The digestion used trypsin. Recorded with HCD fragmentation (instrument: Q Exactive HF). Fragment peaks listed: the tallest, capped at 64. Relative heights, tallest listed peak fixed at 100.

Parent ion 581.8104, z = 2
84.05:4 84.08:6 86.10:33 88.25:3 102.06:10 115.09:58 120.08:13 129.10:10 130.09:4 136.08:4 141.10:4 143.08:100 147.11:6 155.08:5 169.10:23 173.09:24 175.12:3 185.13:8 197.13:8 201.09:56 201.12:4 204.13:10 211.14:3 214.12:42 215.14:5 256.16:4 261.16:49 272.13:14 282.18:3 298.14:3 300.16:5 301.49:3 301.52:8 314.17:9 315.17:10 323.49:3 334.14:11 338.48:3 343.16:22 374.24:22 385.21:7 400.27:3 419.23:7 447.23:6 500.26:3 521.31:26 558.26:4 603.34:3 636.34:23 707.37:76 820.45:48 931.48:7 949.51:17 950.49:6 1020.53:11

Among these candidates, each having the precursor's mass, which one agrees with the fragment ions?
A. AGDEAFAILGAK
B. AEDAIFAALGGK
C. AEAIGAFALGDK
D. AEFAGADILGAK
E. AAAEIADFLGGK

AAAEIADFLGGK, choice E.

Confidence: confident
Ion assignments: 143.08: b2, 707.37: y7, 115.09: a2, 201.09: int. AE, 261.16: y3, 820.45: y8, 214.12: b3, 86.10: Imm-L/I, 521.31: y5, 173.09: int. AE-CO, 636.34: y6, 343.16: b4, 374.24: y4, 949.51: y9, 272.13: int. AAE, 120.08: Imm-F, 1020.53: y10, 334.14: int. ADF, 204.13: y2, 102.06: Imm-E, 129.10: y1-H2O, 315.17: a4, 314.17: int. AEI, 185.13: int. IA, 385.21: int. AAEI, 931.48: y9-H2O, 147.11: y1, 447.23: int. IADF, 84.08: Imm-K-NH3, 300.16: int. IAD, 84.05: Imm-E-H2O, 130.09: y1-NH3